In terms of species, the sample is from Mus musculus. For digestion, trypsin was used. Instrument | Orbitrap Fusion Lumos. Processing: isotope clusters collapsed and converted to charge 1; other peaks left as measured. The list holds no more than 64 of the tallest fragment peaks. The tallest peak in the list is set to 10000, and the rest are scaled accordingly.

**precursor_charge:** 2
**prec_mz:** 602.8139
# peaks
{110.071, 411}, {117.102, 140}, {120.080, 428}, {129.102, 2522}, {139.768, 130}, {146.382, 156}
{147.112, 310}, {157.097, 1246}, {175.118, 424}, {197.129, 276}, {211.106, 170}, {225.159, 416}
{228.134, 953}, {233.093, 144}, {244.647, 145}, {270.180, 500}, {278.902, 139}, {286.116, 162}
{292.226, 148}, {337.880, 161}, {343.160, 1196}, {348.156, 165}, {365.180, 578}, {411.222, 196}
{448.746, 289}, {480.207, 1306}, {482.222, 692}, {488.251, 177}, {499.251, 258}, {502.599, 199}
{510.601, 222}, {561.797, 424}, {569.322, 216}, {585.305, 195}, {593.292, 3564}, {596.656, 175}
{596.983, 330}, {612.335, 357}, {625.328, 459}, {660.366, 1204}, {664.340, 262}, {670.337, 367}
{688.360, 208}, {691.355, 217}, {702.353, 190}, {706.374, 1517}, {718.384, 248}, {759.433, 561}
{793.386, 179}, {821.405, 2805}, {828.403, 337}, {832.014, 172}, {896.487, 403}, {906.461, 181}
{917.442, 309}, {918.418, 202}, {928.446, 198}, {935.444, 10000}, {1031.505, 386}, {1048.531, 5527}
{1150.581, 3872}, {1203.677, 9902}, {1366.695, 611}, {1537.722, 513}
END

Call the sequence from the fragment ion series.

The precursor, m/z 602.8139 with charge state 2+, has neutral mass 1203.613 Da.

y series read C-terminus first; origin at water plus a proton (19.018):
y1 147.112: +128.094 = K
y? 365.180: +218.068 = a gap, perhaps A + M(+15.99), or M + S
y? 480.207: +115.027 = D
y? 593.292: +113.085 = L/I
y? 706.374: +113.082 = L/I
y? 821.405: +115.031 = D
y? 935.444: +114.039 = N
y? 1048.531: +113.087 = L/I
End of the y ladder to MH+: 156.09 = a gap, perhaps R, or G + V

b ladder, starting at 1.007 for a proton, read from the N-terminus:
b? 157.097: +156.090 = a gap, perhaps R, or G + V
b? 270.180: +113.083 = L/I
b? 499.251: +229.071 = a gap, perhaps D + N
b? 612.335: +113.084 = L/I

The steps fix {156.090}LNDLLD{218.068}K, where a mass stands for residues that they leave open. Read L as L or I.

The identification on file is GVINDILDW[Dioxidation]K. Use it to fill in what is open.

The gap of 156.090 is GV, calculated 156.090.
The gap of 218.068 is W[Dioxidation], calculated 218.069.
Calculated mass 1203.614 Da; observed 1203.613 Da.

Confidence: 90%
Fragment annotation:
129.102,a2
147.112,y1
157.097,b2
228.134,internal IN
270.180,b3
343.160,internal IND
348.156,y2-NH3
365.180,y2
480.207,y3
482.222,b5-NH3
499.251,b5
593.292,y4
612.335,b6
688.360,y5-H2O
706.374,y5
821.405,y6
917.442,y7-H2O
918.418,y7-NH3
935.444,y7
1031.505,y8-NH3
1048.531,y8